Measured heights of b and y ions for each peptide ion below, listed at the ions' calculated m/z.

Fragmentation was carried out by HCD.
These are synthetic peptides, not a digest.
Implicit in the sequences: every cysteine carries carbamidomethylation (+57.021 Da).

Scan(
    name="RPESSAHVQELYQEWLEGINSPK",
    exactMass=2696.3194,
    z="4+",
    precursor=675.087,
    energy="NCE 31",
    peaks=[
    (147.113, 6, "y1+"),
    (244.166, 19, "y2+"),
    (254.161, 2, "b2+"),
    (331.198, 12, "y3+"),
    (383.186, 7, "b7++"),
    (429.240, 2, "y8++"),
    (432.720, 4, "b8++"),
    (445.241, 12, "y4+"),
    (496.749, 14, "b9++"),
    (509.251, 1, "b13+++"),
    (522.280, 2, "y9++"),
    (552.266, 5, "b14+++"),
    (557.268, 1, "b5+"),
    (558.325, 6, "y5+"),
    (561.270, 72, "b10++"),
    (614.292, 5, "b15+++"),
    (615.346, 59, "y6+"),
    (617.812, 89, "b11++"),
    (628.305, 5, "b6+"),
    (651.987, 1, "b16+++"),
    (699.344, 42, "b12++"),
    (714.360, 1, "y18+++"),
    (744.389, 82, "y7+"),
    (763.373, 50, "b13++"),
    (765.364, 9, "b7+"),
    (827.895, 100, "b14++"),
    (857.473, 42, "y8+"),
    (864.432, 11, "b8+"),
    (920.934, 12, "b15++"),
    (977.476, 2, "b16++"),
    (992.491, 5, "b9+"),
    (1043.552, 12, "y9+"),
    (1070.508, 1, "b18++"),
    (1071.037, 1, "y18++"),
    (1121.533, 4, "b10+"),
    (1172.595, 4, "y10+"),
    (1234.617, 5, "b11+"),
    (1397.681, 3, "b12+")
]
)

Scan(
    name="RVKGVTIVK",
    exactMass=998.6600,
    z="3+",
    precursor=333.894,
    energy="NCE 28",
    peaks=[
    (147.113, 100, "y1+"),
    (246.181, 64, "y2+"),
    (256.177, 21, "b2+"),
    (384.272, 36, "b3+"),
    (441.293, 22, "b4+"),
    (460.313, 52, "y4+"),
    (540.362, 13, "b5+"),
    (641.409, 15, "b6+"),
    (754.493, 15, "b7+")
]
)

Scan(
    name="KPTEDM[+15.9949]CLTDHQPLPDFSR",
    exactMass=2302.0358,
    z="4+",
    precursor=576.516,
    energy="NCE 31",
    peaks=[
    (175.119, 5, "y1+"),
    (226.155, 4, "b2+"),
    (262.151, 2, "y2+"),
    (286.140, 1, "b5++"),
    (311.153, 15, "y5++"),
    (327.203, 1, "b3+"),
    (359.657, 5, "b6++"),
    (409.219, 22, "y3+"),
    (439.673, 3, "b7++"),
    (456.245, 1, "b4+"),
    (491.543, 2, "b12+++"),
    (496.215, 2, "b8++"),
    (523.894, 1, "b13+++"),
    (524.246, 10, "y4+"),
    (546.739, 1, "b9++"),
    (548.780, 2, "y9++"),
    (571.272, 7, "b5+"),
    (604.252, 6, "b10++"),
    (606.294, 1, "y10++"),
    (621.299, 100, "y5+"),
    (656.818, 3, "y11++"),
    (672.782, 12, "b11++"),
    (681.305, 14, "b17+++"),
    (713.360, 1, "y12++"),
    (718.308, 4, "b6+"),
    (734.383, 1, "y6+"),
    (736.811, 78, "b12++"),
    (785.337, 4, "b13++"),
    (793.375, 2, "y13++"),
    (831.436, 10, "y7+"),
    (841.879, 3, "b14++"),
    (878.338, 5, "b7+"),
    (959.495, 1, "y8+"),
    (991.422, 1, "b8+"),
    (1092.470, 1, "b9+"),
    (1207.497, 2, "b10+"),
    (1344.556, 1, "b11+")
]
)